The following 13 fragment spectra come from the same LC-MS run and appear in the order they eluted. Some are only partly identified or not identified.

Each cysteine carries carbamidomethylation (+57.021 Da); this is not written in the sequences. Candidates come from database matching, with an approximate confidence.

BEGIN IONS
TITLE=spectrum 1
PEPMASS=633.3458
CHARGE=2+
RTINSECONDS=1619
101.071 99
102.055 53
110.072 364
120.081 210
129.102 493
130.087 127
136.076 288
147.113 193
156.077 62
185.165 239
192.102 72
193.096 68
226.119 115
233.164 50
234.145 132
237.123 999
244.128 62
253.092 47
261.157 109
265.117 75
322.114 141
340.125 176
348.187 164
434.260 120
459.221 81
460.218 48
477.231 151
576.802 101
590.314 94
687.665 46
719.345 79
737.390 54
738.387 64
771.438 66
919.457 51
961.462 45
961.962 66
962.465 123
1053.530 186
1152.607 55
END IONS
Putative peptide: LVN(-nh3)GQSHISLSK
Estimated confidence: weak, 45%
Also possible: LVNGQ(-nh3)SHISLSK [very weak, 30%]; something unlisted [very weak, 25%]
The peaks do not settle the modification site.
Neutral mass: 1264.677 Da
Ions assigned under the best match:
m/z 147.113: y1+ +K
m/z 234.145: y2+ +S
m/z 434.260: y4+ +SL
m/z 771.438: y7+ +SHI
m/z 1053.530: y10+ +N(-nh3)GQ
m/z 1152.607: y11+ +V
m/z 576.802: y11++
m/z 719.345: b7+
m/z 919.457: b9+ +IS
m/z 129.102: y1-H2O+
m/z 130.087: y1-NH3+
m/z 185.165: a2+
m/z 101.071: immonium Q
m/z 110.072: immonium H

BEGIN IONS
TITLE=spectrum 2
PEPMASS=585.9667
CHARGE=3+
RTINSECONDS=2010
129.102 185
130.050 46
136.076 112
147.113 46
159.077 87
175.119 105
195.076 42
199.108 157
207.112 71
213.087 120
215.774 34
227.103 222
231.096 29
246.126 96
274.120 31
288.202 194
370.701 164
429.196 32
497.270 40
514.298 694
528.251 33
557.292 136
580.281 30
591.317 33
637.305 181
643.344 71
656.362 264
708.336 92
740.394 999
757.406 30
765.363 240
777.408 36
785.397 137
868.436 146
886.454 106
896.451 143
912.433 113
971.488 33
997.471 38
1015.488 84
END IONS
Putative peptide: no reliable match
Neutral mass: 1754.878 Da

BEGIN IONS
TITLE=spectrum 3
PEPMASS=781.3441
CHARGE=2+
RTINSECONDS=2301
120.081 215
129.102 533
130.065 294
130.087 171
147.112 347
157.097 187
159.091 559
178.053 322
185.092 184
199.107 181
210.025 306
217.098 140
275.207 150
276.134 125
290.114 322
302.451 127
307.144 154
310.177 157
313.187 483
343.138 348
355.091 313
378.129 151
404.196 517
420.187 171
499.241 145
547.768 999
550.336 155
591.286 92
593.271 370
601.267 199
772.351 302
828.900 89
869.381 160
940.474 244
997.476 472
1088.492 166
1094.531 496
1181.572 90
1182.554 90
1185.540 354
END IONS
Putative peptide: W(ox)SSPPQCEGLPCK
Estimated confidence: moderate, 75%
Also possible: something unlisted [very weak, 25%]
Neutral mass: 1560.674 Da
Ions assigned:
m/z 147.112: y1+ +K
m/z 307.144: y2+ +C
m/z 404.196: y3+ +P
m/z 1088.492: y9+
m/z 1185.540: y10+ +P
m/z 593.271: y10++
m/z 290.114: b2+ +W(ox)S
m/z 129.102: y1-H2O+
m/z 130.087: y1-NH3+
m/z 159.091: immonium W

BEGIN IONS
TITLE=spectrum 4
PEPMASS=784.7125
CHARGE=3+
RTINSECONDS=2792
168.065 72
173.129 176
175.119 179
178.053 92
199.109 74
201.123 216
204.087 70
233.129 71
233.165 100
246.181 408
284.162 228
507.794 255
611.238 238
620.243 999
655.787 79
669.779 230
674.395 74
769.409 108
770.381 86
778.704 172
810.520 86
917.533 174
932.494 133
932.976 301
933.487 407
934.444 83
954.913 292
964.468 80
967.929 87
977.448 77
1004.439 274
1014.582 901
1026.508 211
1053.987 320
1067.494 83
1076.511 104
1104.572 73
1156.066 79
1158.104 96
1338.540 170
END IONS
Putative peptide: VTTVASHTSDSDVPSGVTEVVVK with a calcium ion in place of two protons (+37.947 Da) (unlocalised)
Estimated confidence: weak, 40%
Also possible: something unlisted [weak, 60%]
Neutral mass: 2351.116 Da
Ions assigned:
m/z 246.181: y2+ +VK
m/z 173.129: y3++ +V
m/z 674.395: y6+ +TEV
m/z 917.533: y9+ +SGV
m/z 1014.582: y10+ +P
m/z 507.794: y10++
m/z 1076.511: y21++
m/z 201.123: b2+ +VT
m/z 620.243: b12++
m/z 1338.540: b13+ +V
m/z 669.779: b13++
m/z 954.913: b19++
m/z 1004.439: b20++ +V
m/z 1053.987: b21++ +V
m/z 967.929: y19-NH3++
m/z 1067.494: y21-H2O++
m/z 284.162: b3-H2O+
m/z 611.238: b12-H2O++
m/z 778.704: prec-H2O+++

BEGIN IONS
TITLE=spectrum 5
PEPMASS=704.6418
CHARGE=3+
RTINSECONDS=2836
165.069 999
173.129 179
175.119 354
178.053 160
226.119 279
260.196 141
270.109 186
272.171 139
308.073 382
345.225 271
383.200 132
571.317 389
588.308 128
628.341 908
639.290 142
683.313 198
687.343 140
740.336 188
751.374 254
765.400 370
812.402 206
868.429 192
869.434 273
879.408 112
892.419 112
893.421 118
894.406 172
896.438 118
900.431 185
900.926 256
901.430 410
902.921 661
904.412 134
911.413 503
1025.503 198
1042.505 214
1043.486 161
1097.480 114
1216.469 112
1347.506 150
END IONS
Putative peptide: M(ox)CPQLQQYEMHGPEGLR with a sodium ion in place of a proton (+21.982 Da) (unlocalised)
Estimated confidence: weak, 40%
Also possible: something unlisted [weak, 60%]
Neutral mass: 2110.904 Da
Ions assigned:
m/z 175.119: y1+ +R
m/z 345.225: y3+ +GL
m/z 571.317: y5+ +PE
m/z 628.341: y6+ +G
m/z 765.400: y7+ +H
m/z 383.200: y7++
m/z 896.438: y8+ +M
m/z 902.921: y15++
m/z 308.073: b2+ +M(ox)C
m/z 1216.469: b9+
m/z 1347.506: b10+ +M
m/z 879.408: y8-NH3+
m/z 894.406: y15-NH3++

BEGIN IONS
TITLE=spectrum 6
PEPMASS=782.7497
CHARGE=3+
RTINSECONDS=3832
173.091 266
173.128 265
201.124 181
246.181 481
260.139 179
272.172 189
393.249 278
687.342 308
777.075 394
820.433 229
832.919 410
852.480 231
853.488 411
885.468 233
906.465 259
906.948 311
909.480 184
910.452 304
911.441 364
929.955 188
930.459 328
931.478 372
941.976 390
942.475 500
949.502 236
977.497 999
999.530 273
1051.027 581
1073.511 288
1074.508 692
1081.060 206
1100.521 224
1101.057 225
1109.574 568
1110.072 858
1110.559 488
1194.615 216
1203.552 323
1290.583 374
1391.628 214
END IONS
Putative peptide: KGYTQ(deam)QLAFRQPSSAFAAFVK
Estimated confidence: weak, 45%
Also possible: KGYTQQ(deam)LAFRQPSSAFAAFVK [weak, 45%]
The peaks do not settle the modification site.
Protein match: Complement C3 (C3, P01024)
Neutral mass: 2345.227 Da
Ions assigned under the best match:
m/z 246.181: y2+ +VK
m/z 393.249: y3+ +F
m/z 999.530: y18++
m/z 1081.060: y19++ +Y
m/z 1109.574: y20++ +G
m/z 820.433: b7+
m/z 1194.615: b10+ +AFR
m/z 832.919: b15++
m/z 906.465: b16++ +F
m/z 941.976: b17++ +A
m/z 977.497: b18++ +A
m/z 1051.027: b19++ +F
m/z 909.480: y9-H2O+
m/z 910.452: y9-NH3+
m/z 1101.057: y20-NH3++
m/z 777.075: prec-NH3+++
m/z 942.475: b17++ isotope
m/z 1110.072: y20++ isotope

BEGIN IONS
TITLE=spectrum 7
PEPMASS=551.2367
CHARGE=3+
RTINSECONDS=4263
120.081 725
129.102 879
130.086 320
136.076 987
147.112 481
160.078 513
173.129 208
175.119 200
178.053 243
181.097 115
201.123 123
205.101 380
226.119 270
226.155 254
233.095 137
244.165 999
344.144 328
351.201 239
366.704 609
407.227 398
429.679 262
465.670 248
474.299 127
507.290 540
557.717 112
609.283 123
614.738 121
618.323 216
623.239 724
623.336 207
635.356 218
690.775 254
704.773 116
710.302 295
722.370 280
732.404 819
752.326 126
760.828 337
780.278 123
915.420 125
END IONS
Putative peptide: MTSNFPVDLSDYPK and a calcium ion in place of two protons (+37.947 Da), position not fixed by the fragments
Estimated confidence: strong, 90%
Also possible: none in contention
Protein match: Apolipoprotein B-100 (APOB, P04114)
Neutral mass: 1650.688 Da
Ions assigned:
m/z 147.112: y1+ +K
m/z 244.165: y2+ +P
m/z 407.227: y3+ +Y
m/z 609.283: y5+ +SD
m/z 722.370: y6+ +L
m/z 710.302: y12++
m/z 760.828: y13++ +T
m/z 233.095: b2+ +MT
m/z 129.102: y1-H2O+
m/z 130.086: y1-NH3+
m/z 226.155: y2-H2O+
m/z 205.101: a2+
m/z 173.129: internal LS-CO
m/z 201.123: internal LS
m/z 120.081: immonium F
m/z 136.076: immonium Y

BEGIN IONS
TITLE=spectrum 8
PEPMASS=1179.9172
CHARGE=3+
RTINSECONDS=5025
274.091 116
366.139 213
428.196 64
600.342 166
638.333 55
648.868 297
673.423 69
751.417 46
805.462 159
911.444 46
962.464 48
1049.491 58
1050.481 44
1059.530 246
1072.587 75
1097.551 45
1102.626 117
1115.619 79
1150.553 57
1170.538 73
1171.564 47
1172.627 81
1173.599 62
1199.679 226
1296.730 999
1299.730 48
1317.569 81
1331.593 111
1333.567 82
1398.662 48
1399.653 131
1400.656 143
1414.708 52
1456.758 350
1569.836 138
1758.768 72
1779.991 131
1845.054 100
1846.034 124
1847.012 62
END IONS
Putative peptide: CTE(me)EGKWSPELPVCAPIICPPPSIPTFATLR
Estimated confidence: very weak, 10%
Also possible: CTEE(me)GKWSPELPVCAPIICPPPSIPTFATLR [very weak, 10%]; CTEEGKWSPE(me)LPVCAPIICPPPSIPTFATLR [very weak, 10%]; something unlisted [moderate, 70%]
The peaks do not settle the modification site.
Neutral mass: 3536.730 Da
Ions assigned under the best match:
m/z 805.462: y7+
m/z 1102.626: y10+ +PSI
m/z 1199.679: y11+ +P
m/z 600.342: y11++
m/z 1296.730: y12+ +P
m/z 648.868: y12++
m/z 1456.758: y13+ +C
m/z 1569.836: y14+ +I
m/z 1779.991: y16+ +PI
m/z 1331.593: b11+
m/z 1758.768: b15+
m/z 428.196: internal PVCA
m/z 638.333: internal PVCAPI

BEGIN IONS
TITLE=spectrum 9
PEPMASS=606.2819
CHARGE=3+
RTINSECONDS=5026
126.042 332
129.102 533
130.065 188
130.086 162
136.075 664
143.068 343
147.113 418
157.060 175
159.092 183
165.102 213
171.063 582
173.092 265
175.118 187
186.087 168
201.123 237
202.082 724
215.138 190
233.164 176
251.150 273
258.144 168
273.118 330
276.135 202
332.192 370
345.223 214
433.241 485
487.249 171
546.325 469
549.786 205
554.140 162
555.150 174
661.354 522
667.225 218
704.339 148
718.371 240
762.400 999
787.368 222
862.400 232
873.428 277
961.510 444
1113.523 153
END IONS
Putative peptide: SNALDIIFQTDLTGQK with an iron(III) ion in place of three protons (+52.911 Da); the site is not settled
Estimated confidence: strong, 90%
Also possible: none in contention
Protein match: Complement C1s subcomponent (C1S, P09871)
Neutral mass: 1815.824 Da
Ions assigned:
m/z 147.113: y1+ +K
m/z 332.192: y3+ +GQ
m/z 433.241: y4+ +T
m/z 546.325: y5+ +L
m/z 661.354: y6+ +D
m/z 762.400: y7+ +T
m/z 202.082: b2+ +SN
m/z 273.118: b3+ +A
m/z 554.140: b5+ +LD(fe)
m/z 667.225: b6+ +I
m/z 129.102: y1-H2O+
m/z 130.086: y1-NH3+
m/z 258.144: y2-NH3+
m/z 873.428: y8-NH3+
m/z 186.087: internal NA
m/z 215.138: internal LT
m/z 276.135: internal FQ

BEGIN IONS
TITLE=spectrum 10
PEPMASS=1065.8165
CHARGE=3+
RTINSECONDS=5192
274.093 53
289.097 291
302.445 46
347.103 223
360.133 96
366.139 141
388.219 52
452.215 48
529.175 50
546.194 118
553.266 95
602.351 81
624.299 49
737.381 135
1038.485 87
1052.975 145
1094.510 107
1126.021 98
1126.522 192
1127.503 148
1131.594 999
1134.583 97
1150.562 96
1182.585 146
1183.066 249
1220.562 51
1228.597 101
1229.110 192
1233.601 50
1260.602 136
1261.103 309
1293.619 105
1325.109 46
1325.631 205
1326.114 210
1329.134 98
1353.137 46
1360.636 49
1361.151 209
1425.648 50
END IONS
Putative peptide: GECQAEGVLFFQGDREWFWDLATGTM(ox)K at M+1
Estimated confidence: weak, 50%
Also possible: GECQAEGVLFFQ(deam)GDREWFWDLATGTM(ox)K [very weak, 35%]; something unlisted [very weak, 15%]
A deamidated peptide is hard to tell from a heavier isotope of the unmodified one.
Protein match: Hemopexin (HPX, P02790)
Neutral mass: 3194.428 Da (M+1 peak)
Ions assigned under the best match:
m/z 452.215: y4+
m/z 553.266: y5+ +T
m/z 624.299: y6+ +A
m/z 737.381: y7+ +L
m/z 1038.485: y9+ +WD
m/z 1126.021: y18++
m/z 1260.602: y21++ +GVL
m/z 1325.109: y22++ +E
m/z 1360.636: y23++ +A
m/z 347.103: b3+ +GEC
m/z 546.194: b5+ +QA
m/z 388.219: y4-CH4SO+
m/z 1228.597: y21-CH4SO++
m/z 529.175: b5-NH3+
m/z 360.133: internal CQA
m/z 1126.522: y18++ isotope
m/z 1261.103: y21++ isotope

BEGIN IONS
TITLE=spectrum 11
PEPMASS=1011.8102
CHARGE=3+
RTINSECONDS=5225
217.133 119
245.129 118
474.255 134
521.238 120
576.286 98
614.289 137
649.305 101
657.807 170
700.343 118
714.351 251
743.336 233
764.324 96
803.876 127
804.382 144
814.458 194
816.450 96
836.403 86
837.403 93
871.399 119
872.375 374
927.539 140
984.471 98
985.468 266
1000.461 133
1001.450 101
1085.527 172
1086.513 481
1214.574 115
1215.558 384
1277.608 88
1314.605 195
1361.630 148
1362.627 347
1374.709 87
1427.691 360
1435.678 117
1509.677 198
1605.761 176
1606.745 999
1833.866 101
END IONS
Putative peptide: YDKNQDVHSINLPFFETLQ(deam)EYFER
Estimated confidence: strong, 95%
Also possible: none in contention
Modifications: deamidation on Q19
Backbone bonds with an ion: 16 of 23
Protein match: Apolipoprotein B-100 (APOB, P04114)
Neutral mass: 3032.409 Da
Order not fixed by the main ion series: D2-N4, V7-H8, S9-I10, Y21-R24
Ions assigned:
m/z 614.289: y4+
m/z 743.336: y5+ +E
m/z 872.375: y6+ +Q(deam)
m/z 985.468: y7+ +L
m/z 1086.513: y8+ +T
m/z 1215.558: y9+ +E
m/z 1362.627: y10+ +F
m/z 1509.677: y11+ +F
m/z 1606.745: y12+ +P
m/z 803.876: y12++
m/z 1833.866: y14+ +NL
m/z 1435.678: y23++
m/z 521.238: b4+
m/z 649.305: b5+ +Q
m/z 764.324: b6+ +D
m/z 1000.461: b8+ +VH
m/z 1314.605: b11+ +SIN
m/z 657.807: b11++
m/z 1427.691: b12+ +L
m/z 714.351: b12++
m/z 836.403: b14++ +PF
m/z 217.133: internal PF-CO
m/z 245.129: internal PF
m/z 804.382: y12++ isotope

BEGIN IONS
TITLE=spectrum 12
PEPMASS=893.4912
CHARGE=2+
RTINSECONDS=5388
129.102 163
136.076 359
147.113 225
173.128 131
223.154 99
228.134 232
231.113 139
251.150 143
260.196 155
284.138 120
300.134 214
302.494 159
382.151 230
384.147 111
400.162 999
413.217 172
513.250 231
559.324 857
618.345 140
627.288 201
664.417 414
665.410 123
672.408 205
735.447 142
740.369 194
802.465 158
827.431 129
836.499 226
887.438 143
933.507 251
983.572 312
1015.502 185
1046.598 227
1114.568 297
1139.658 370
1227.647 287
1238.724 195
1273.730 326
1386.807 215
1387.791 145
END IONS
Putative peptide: DFHINLFQVLPW(ox)LK
Estimated confidence: moderate, 70%
Also possible: DFHINLFQVLP(ox)WLK [very weak, 5%]; something unlisted [very weak, 25%]
The peaks do not settle the modification site.
Neutral mass: 1784.968 Da
Ions assigned under the best match:
m/z 147.113: y1+ +K
m/z 260.196: y2+ +L
m/z 559.324: y4+ +PW(ox)
m/z 672.408: y5+ +L
m/z 1046.598: y8+ +FQV
m/z 1273.730: y10+ +NL
m/z 1386.807: y11+ +I
m/z 400.162: b3+ +DFH
m/z 513.250: b4+ +I
m/z 627.288: b5+ +N
m/z 740.369: b6+ +L
m/z 887.438: b7+ +F
m/z 1015.502: b8+ +Q
m/z 1114.568: b9+ +V
m/z 1227.647: b10+ +L
m/z 129.102: y1-H2O+
m/z 382.151: b3-H2O+
m/z 223.154: internal HI-CO
m/z 228.134: internal IN
m/z 251.150: internal HI
m/z 300.134: internal PW(ox)
m/z 413.217: internal LPW(ox)

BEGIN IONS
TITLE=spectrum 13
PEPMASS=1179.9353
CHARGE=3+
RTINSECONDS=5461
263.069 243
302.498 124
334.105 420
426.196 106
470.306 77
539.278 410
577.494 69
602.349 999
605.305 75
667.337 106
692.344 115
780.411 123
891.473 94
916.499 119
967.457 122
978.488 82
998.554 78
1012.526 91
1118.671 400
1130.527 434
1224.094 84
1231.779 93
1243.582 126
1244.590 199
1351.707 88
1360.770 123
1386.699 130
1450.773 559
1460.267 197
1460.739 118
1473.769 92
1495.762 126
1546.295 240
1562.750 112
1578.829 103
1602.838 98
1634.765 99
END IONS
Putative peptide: DM(ox)ALTAFVLISLQEAKDICEEQ(deam)VNSLPGSITK
Estimated confidence: weak, 55%
Also possible: DM(ox)ALTAFVLISLQ(deam)EAKDICEEQVNSLPGSITK [very weak, 20%]; something unlisted [very weak, 25%]
The peaks do not settle the modification site.
Neutral mass: 3536.784 Da
Ions assigned under the best match:
m/z 602.349: y6+
m/z 916.499: y9+ +NSL
m/z 1562.750: y14+
m/z 1224.094: y22++
m/z 1386.699: y25++ +VLI
m/z 1460.267: y26++ +F
m/z 1495.762: y27++ +A
m/z 1546.295: y28++ +T
m/z 1602.838: y29++ +L
m/z 263.069: b2+ +DM(ox)
m/z 334.105: b3+ +A
m/z 978.488: b9+
m/z 998.554: y10-NH3+

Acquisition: Species: Homo sapiens. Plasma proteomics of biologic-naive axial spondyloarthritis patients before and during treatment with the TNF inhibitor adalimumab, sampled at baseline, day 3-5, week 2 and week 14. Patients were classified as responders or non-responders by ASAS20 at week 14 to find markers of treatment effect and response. Sample conditions: material: depleted plasma; time: baseline; treatment: none (pre-treatment); clinical group: axial spondyloarthritis, responder. The protease used was trypsin. What were the spectra measured on? Q Exactive HF.